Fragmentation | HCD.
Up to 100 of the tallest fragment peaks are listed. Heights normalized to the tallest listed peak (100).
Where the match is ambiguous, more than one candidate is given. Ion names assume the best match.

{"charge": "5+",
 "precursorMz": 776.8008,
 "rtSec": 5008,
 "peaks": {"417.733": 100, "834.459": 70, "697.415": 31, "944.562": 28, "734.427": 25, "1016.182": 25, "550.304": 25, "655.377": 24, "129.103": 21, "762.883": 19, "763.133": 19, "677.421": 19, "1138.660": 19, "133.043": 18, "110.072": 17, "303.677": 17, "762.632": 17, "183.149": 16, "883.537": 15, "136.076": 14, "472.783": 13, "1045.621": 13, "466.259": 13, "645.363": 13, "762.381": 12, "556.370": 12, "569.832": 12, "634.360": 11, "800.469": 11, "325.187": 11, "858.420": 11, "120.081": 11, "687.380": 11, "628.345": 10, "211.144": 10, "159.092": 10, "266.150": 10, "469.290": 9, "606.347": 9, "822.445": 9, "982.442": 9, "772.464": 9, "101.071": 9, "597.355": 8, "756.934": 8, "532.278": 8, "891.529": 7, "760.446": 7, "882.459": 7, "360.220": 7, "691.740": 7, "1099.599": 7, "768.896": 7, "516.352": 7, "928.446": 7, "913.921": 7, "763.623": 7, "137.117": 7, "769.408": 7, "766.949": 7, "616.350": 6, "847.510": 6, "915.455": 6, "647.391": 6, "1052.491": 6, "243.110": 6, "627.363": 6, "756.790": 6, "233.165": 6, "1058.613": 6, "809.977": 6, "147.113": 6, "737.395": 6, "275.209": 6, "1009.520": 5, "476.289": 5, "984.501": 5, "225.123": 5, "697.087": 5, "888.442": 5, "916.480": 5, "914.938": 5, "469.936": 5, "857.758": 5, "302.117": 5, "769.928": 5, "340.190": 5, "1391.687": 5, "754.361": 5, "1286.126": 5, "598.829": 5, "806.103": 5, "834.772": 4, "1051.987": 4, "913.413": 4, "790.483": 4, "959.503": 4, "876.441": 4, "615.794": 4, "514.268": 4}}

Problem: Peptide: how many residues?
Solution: The peptide is 35 residues long.

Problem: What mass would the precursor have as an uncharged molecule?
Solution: 3878.968 Da [(m/z − 1.00728) × 5].

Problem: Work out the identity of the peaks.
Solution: b7²⁺ (417.733), b7 (834.459), y9 (944.562), y7 (734.427), y28³⁺ (1016.182), b10²⁺ (550.304), b12²⁺ (655.377), y1-H2O (129.103), imm. C(cam) (133.043), imm. H (110.072), b5²⁺ (303.677), int(PL-CO) (183.149), y9²⁺ (472.783), b8²⁺ (466.259), int(NPL) (325.187), int(PL) (211.144), imm. W (159.092), int(PPA) (266.150), b4 (469.290), b5 (606.347), imm. Q (101.071), b14²⁺ (760.446), b6²⁺ (360.220), b10 (1099.599), y5 (516.352), y17²⁺+i (913.921), y8 (847.510), y6 (647.391), y10 (1058.613), b15²⁺ (809.977), y1 (147.113), y2 (275.209), int(PPAPL) (476.289), y23³⁺ (857.758), y23²⁺ (1286.126), b11²⁺ (598.829), b23³⁺ (834.772), y17²⁺ (913.413)

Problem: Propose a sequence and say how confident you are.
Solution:
- RALQHLDPPAPLPLVIWHGMGDSC(+57.02)C(+57.02)NPLSMGAIKK (prob. 0.99)